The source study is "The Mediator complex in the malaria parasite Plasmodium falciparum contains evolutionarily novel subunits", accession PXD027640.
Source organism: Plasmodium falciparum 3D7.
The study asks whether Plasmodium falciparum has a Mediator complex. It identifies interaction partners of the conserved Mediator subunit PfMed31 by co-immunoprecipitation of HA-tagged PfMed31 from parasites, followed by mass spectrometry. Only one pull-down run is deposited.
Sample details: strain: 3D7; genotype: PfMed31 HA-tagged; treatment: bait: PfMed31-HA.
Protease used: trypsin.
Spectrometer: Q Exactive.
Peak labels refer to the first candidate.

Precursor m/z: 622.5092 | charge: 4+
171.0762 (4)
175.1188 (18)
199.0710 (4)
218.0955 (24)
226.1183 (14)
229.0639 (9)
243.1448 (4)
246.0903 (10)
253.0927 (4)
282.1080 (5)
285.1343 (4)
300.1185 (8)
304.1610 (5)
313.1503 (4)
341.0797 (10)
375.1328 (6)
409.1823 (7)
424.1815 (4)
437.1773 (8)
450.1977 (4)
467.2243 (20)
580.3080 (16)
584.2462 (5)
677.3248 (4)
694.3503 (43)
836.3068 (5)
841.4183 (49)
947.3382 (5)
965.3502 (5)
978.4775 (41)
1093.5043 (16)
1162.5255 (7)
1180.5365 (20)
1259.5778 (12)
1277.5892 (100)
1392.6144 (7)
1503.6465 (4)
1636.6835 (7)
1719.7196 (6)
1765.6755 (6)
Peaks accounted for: 175.1188: y1, 304.1610: y2, 467.2243: y3, 580.3080: y4, 694.3503: y5, 841.4183: y6, 978.4775: y7, 1093.5043: y8, 1180.5365: y9, 1277.5892: y10, 1392.6144: y11, 1636.6835: y13, 246.0903: b2, 375.1328: b3, 450.1977: y3-17, 677.3248: y5-17, 1162.5255: y9-18, 1259.5778: y10-18, 1503.6465: y12-18, 1719.7196: y14-64, 229.0639: b2-17, 218.0955: a2, 243.1448: internal NK, 253.0927: internal DH, 282.1080: internal DPS-18, 285.1343: internal HF, 300.1185: internal DPS, 437.1773: internal PSDH, 584.2462: internal PSDHF
Leading candidate: NMESNKM[Oxidation]DEDPSDHFNIYER (99%)
PTMs: oxidation on M7
Molecular formula: C102H151N29O40S2
Calculated mass: 2486.0115 Da
Mass error: -1.5 ppm
Matched intensity: 87%
Cleavages seen: 14 of 19
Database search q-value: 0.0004
Measured neutral mass: 2486.008 Da